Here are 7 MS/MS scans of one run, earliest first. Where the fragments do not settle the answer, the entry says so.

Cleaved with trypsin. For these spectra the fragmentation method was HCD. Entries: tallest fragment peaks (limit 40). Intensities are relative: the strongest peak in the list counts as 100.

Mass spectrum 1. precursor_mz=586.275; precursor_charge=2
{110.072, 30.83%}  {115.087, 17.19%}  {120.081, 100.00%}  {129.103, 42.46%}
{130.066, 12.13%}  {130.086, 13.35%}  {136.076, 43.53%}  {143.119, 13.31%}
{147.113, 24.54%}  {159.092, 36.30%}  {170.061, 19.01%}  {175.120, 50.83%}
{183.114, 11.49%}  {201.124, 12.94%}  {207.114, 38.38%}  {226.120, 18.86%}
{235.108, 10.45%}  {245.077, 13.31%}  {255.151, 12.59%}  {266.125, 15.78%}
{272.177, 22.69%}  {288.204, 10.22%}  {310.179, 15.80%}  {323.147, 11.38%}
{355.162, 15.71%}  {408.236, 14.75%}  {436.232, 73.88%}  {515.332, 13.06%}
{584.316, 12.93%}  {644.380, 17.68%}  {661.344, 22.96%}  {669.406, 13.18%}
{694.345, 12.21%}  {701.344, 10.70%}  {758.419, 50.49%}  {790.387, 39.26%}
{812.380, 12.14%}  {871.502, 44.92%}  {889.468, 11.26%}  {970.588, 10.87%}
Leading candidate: no peptide assigned
Measured neutral mass: 1170.535 Da

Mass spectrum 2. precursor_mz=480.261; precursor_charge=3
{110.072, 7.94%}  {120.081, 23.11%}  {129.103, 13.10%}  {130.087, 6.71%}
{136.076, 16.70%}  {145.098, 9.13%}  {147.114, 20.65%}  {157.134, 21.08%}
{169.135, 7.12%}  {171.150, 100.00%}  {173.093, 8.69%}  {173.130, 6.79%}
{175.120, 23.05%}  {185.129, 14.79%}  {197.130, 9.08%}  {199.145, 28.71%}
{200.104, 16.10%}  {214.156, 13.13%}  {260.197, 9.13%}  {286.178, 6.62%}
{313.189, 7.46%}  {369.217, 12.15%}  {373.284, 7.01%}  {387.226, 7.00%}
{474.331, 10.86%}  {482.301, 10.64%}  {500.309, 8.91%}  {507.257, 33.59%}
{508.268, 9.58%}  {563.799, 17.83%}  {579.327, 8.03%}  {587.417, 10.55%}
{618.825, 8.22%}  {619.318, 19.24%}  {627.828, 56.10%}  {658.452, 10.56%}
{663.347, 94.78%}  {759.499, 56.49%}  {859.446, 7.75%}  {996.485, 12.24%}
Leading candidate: IAQIPVSEAYLGR plus a sodium ion in place of a proton (+21.982 Da), site not determined - good, 90%
Measured neutral mass: 1437.761 Da
Assigned peaks:
{110.072, 7.94%}(none)  {120.081, 23.11%}(none)  {129.103, 13.10%}(none)  {130.087, 6.71%}(none)
{136.076, 16.70%}(Imm-Y)  {145.098, 9.13%}(none)  {147.114, 20.65%}(none)  {157.134, 21.08%}(a2)
{169.135, 7.12%}(int PV-CO)  {171.150, 100.00%}(none)  {173.093, 8.69%}(none)  {173.130, 6.79%}(none)
{175.120, 23.05%}(y1)  {185.129, 14.79%}(b2)  {197.130, 9.08%}(int PV)  {199.145, 28.71%}(none)
{200.104, 16.10%}(int AQ)  {214.156, 13.13%}(none)  {260.197, 9.13%}(none)  {286.178, 6.62%}(none)
{313.189, 7.46%}(b3)  {369.217, 12.15%}(none)  {373.284, 7.01%}(none)  {387.226, 7.00%}(none)
{474.331, 10.86%}(none)  {482.301, 10.64%}(none)  {500.309, 8.91%}(none)  {507.257, 33.59%}(y9^2)
{508.268, 9.58%}(none)  {563.799, 17.83%}(y10^2)  {579.327, 8.03%}(y5)  {587.417, 10.55%}(none)
{618.825, 8.22%}(y11-H2O^2)  {619.318, 19.24%}(y11-NH3^2)  {627.828, 56.10%}(y11^2)  {658.452, 10.56%}(none)
{663.347, 94.78%}(y12^2)  {759.499, 56.49%}(none)  {859.446, 7.75%}(none)  {996.485, 12.24%}(y9-NH3)

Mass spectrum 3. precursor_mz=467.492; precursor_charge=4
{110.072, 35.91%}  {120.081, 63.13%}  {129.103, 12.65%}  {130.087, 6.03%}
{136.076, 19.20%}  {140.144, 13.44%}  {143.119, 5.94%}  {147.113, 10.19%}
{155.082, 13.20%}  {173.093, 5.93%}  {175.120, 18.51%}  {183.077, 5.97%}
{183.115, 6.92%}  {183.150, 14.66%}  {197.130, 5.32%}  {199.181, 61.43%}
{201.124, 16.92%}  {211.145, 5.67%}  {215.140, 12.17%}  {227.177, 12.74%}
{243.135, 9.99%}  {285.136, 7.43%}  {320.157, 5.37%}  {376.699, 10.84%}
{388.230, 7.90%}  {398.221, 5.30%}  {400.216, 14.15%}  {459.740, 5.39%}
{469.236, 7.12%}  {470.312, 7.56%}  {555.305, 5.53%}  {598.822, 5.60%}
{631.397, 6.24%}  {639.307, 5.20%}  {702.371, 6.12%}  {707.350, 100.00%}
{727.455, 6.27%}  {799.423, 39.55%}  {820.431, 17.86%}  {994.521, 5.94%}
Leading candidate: EADLLELFHPFGHVSR - tentative, 40%
Measured neutral mass: 1865.939 Da
Assigned peaks:
{110.072, 35.91%}(Imm-H)  {120.081, 63.13%}(Imm-F)  {129.103, 12.65%}(none)  {130.087, 6.03%}(none)
{136.076, 19.20%}(none)  {140.144, 13.44%}(none)  {143.119, 5.94%}(none)  {147.113, 10.19%}(none)
{155.082, 13.20%}(none)  {173.093, 5.93%}(a2)  {175.120, 18.51%}(y1)  {183.077, 5.97%}(b2-H2O)
{183.115, 6.92%}(none)  {183.150, 14.66%}(none)  {197.130, 5.32%}(none)  {199.181, 61.43%}(none)
{201.124, 16.92%}(none)  {211.145, 5.67%}(none)  {215.140, 12.17%}(none)  {227.177, 12.74%}(none)
{243.135, 9.99%}(none)  {285.136, 7.43%}(none)  {320.157, 5.37%}(none)  {376.699, 10.84%}(none)
{388.230, 7.90%}(none)  {398.221, 5.30%}(int LFH)  {400.216, 14.15%}(y7^2)  {459.740, 5.39%}(y8-H2O^2)
{469.236, 7.12%}(none)  {470.312, 7.56%}(none)  {555.305, 5.53%}(y5)  {598.822, 5.60%}(y10^2)
{631.397, 6.24%}(none)  {639.307, 5.20%}(none)  {702.371, 6.12%}(y6)  {707.350, 100.00%}(none)
{727.455, 6.27%}(none)  {799.423, 39.55%}(y7)  {820.431, 17.86%}(none)  {994.521, 5.94%}(none)

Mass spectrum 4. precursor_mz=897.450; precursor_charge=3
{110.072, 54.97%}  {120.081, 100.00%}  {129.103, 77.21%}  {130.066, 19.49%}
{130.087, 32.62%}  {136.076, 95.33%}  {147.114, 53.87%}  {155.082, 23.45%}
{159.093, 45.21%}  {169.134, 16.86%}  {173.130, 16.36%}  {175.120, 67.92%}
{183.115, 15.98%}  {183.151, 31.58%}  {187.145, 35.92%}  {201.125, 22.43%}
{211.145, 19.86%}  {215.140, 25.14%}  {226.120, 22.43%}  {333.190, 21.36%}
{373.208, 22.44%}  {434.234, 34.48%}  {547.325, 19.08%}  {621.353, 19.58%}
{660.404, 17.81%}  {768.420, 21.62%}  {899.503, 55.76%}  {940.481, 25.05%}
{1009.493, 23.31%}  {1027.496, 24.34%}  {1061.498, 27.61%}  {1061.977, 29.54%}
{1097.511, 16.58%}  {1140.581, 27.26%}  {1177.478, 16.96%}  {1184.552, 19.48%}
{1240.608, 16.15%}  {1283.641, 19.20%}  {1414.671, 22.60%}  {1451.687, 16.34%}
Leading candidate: RAFFVFGDSLVDNGNNNYLLTSAR - fair, 70%; alternatively RAFFVFGDSLVDNGNNNYLITSAR - speculative, 20%
Measured neutral mass: 2689.328 Da
Assigned peaks for the first candidate:
{110.072, 54.97%}(none)  {120.081, 100.00%}(Imm-F)  {129.103, 77.21%}(none)  {130.066, 19.49%}(none)
{130.087, 32.62%}(none)  {136.076, 95.33%}(Imm-Y)  {147.114, 53.87%}(none)  {155.082, 23.45%}(none)
{159.093, 45.21%}(none)  {169.134, 16.86%}(none)  {173.130, 16.36%}(int SL-CO)  {175.120, 67.92%}(y1)
{183.115, 15.98%}(int SL-H2O)  {183.151, 31.58%}(none)  {187.145, 35.92%}(int LT-CO)  {201.125, 22.43%}(int SL)
{211.145, 19.86%}(none)  {215.140, 25.14%}(int LT)  {226.120, 22.43%}(none)  {333.190, 21.36%}(y3)
{373.208, 22.44%}(int LTSA)  {434.234, 34.48%}(y4)  {547.325, 19.08%}(y5)  {621.353, 19.58%}(b5)
{660.404, 17.81%}(y6)  {768.420, 21.62%}(b6)  {899.503, 55.76%}(none)  {940.481, 25.05%}(b8)
{1009.493, 23.31%}(b9-H2O)  {1027.496, 24.34%}(b9)  {1061.498, 27.61%}(none)  {1061.977, 29.54%}(none)
{1097.511, 16.58%}(none)  {1140.581, 27.26%}(b10)  {1177.478, 16.96%}(none)  {1184.552, 19.48%}(none)
{1240.608, 16.15%}(none)  {1283.641, 19.20%}(none)  {1414.671, 22.60%}(none)  {1451.687, 16.34%}(y13)

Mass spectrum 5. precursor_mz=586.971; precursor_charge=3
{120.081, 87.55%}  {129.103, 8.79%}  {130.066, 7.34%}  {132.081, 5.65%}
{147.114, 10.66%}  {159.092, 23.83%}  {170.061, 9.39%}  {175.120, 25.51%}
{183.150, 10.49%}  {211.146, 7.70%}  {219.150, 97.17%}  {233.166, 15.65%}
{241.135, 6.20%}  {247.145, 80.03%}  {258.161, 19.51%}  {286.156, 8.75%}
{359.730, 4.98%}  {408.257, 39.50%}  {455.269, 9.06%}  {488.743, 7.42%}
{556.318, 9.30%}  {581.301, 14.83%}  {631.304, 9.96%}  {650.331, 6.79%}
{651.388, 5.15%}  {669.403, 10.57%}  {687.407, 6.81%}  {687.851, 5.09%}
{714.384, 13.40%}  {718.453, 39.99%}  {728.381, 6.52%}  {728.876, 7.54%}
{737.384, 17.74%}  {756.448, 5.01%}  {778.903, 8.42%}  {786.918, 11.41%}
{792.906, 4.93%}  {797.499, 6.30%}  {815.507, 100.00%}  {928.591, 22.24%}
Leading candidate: WVVLPGWQPIAGLER with a calcium ion in place of two protons (+37.947 Da); the site is not settled - tentative, 40%; alternatively VWLVGDGLTEREQEK - speculative, 5%
Measured neutral mass: 1757.891 Da
Assigned peaks for the first candidate:
{120.081, 87.55%}(none)  {129.103, 8.79%}(none)  {130.066, 7.34%}(none)  {132.081, 5.65%}(none)
{147.114, 10.66%}(none)  {159.092, 23.83%}(Imm-W)  {170.061, 9.39%}(none)  {175.120, 25.51%}(y1)
{183.150, 10.49%}(none)  {211.146, 7.70%}(none)  {219.150, 97.17%}(none)  {233.166, 15.65%}(none)
{241.135, 6.20%}(none)  {247.145, 80.03%}(none)  {258.161, 19.51%}(a2)  {286.156, 8.75%}(b2)
{359.730, 4.98%}(none)  {408.257, 39.50%}(none)  {455.269, 9.06%}(none)  {488.743, 7.42%}(none)
{556.318, 9.30%}(none)  {581.301, 14.83%}(precursor-NH3^3)  {631.304, 9.96%}(y11^2)  {650.331, 6.79%}(none)
{651.388, 5.15%}(none)  {669.403, 10.57%}(none)  {687.407, 6.81%}(none)  {687.851, 5.09%}(y12^2)
{714.384, 13.40%}(none)  {718.453, 39.99%}(none)  {728.381, 6.52%}(y13-H2O^2)  {728.876, 7.54%}(y13-NH3^2)
{737.384, 17.74%}(y13^2)  {756.448, 5.01%}(none)  {778.903, 8.42%}(none)  {786.918, 11.41%}(y14^2)
{792.906, 4.93%}(none)  {797.499, 6.30%}(none)  {815.507, 100.00%}(none)  {928.591, 22.24%}(none)

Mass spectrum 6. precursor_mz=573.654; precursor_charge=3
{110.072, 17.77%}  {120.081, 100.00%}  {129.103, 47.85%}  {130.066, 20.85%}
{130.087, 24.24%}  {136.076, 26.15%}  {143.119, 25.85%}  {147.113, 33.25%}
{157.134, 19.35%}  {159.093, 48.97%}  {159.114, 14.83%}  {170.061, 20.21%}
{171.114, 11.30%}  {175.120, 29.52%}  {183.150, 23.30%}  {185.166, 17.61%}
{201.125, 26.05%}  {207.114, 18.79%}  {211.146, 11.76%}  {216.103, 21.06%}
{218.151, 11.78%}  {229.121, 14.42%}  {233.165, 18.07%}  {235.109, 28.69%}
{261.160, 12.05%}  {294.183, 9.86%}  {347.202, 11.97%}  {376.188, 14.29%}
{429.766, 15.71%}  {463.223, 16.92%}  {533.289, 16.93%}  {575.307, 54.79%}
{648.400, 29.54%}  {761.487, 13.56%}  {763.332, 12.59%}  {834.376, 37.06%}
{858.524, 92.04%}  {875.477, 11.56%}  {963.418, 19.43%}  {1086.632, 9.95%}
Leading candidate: N[Deamidated]GISFIDIPITFRPK - tentative, 40%
Measured neutral mass: 1717.940 Da
Assigned peaks:
{110.072, 17.77%}(none)  {120.081, 100.00%}(Imm-F)  {129.103, 47.85%}(y1-H2O)  {130.066, 20.85%}(none)
{130.087, 24.24%}(y1-NH3)  {136.076, 26.15%}(none)  {143.119, 25.85%}(none)  {147.113, 33.25%}(y1)
{157.134, 19.35%}(none)  {159.093, 48.97%}(none)  {159.114, 14.83%}(none)  {170.061, 20.21%}(none)
{171.114, 11.30%}(none)  {175.120, 29.52%}(none)  {183.150, 23.30%}(none)  {185.166, 17.61%}(none)
{201.125, 26.05%}(none)  {207.114, 18.79%}(none)  {211.146, 11.76%}(none)  {216.103, 21.06%}(none)
{218.151, 11.78%}(none)  {229.121, 14.42%}(none)  {233.165, 18.07%}(none)  {235.109, 28.69%}(none)
{261.160, 12.05%}(none)  {294.183, 9.86%}(none)  {347.202, 11.97%}(none)  {376.188, 14.29%}(int FID)
{429.766, 15.71%}(y7^2)  {463.223, 16.92%}(none)  {533.289, 16.93%}(none)  {575.307, 54.79%}(none)
{648.400, 29.54%}(none)  {761.487, 13.56%}(none)  {763.332, 12.59%}(none)  {834.376, 37.06%}(none)
{858.524, 92.04%}(y7)  {875.477, 11.56%}(none)  {963.418, 19.43%}(none)  {1086.632, 9.95%}(y9)

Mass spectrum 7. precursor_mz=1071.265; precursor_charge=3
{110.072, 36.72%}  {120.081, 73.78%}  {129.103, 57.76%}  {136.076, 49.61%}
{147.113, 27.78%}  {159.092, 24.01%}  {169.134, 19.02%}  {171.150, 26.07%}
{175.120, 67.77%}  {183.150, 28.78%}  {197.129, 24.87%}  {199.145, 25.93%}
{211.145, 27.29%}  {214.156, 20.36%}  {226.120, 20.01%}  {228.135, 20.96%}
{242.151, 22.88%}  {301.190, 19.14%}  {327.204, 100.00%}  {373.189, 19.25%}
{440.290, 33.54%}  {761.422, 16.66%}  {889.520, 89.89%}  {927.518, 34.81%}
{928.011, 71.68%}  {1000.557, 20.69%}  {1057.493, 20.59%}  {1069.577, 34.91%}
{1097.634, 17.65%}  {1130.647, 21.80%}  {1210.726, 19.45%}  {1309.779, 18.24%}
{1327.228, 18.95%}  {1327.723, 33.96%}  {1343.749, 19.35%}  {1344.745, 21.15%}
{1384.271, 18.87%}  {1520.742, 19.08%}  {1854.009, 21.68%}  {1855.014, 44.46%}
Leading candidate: KILLESGLGDAIVGGGIEDELLQPQFSIGLK isolated at M+2 - tentative, 60%
Measured neutral mass: 3210.773 Da (M+2 peak)
Assigned peaks:
{110.072, 36.72%}(none)  {120.081, 73.78%}(Imm-F)  {129.103, 57.76%}(y1-H2O)  {136.076, 49.61%}(none)
{147.113, 27.78%}(y1)  {159.092, 24.01%}(none)  {169.134, 19.02%}(b3-H2O^2)  {171.150, 26.07%}(none)
{175.120, 67.77%}(none)  {183.150, 28.78%}(none)  {197.129, 24.87%}(none)  {199.145, 25.93%}(none)
{211.145, 27.29%}(none)  {214.156, 20.36%}(none)  {226.120, 20.01%}(none)  {228.135, 20.96%}(int GLG)
{242.151, 22.88%}(none)  {301.190, 19.14%}(none)  {327.204, 100.00%}(int IVGG)  {373.189, 19.25%}(int PQF)
{440.290, 33.54%}(none)  {761.422, 16.66%}(none)  {889.520, 89.89%}(y8)  {927.518, 34.81%}(none)
{928.011, 71.68%}(none)  {1000.557, 20.69%}(y19^2)  {1057.493, 20.59%}(none)  {1069.577, 34.91%}(none)
{1097.634, 17.65%}(b11)  {1130.647, 21.80%}(y10)  {1210.726, 19.45%}(b12)  {1309.779, 18.24%}(b13)
{1327.228, 18.95%}(none)  {1327.723, 33.96%}(none)  {1343.749, 19.35%}(none)  {1344.745, 21.15%}(none)
{1384.271, 18.87%}(none)  {1520.742, 19.08%}(none)  {1854.009, 21.68%}(none)  {1855.014, 44.46%}(none)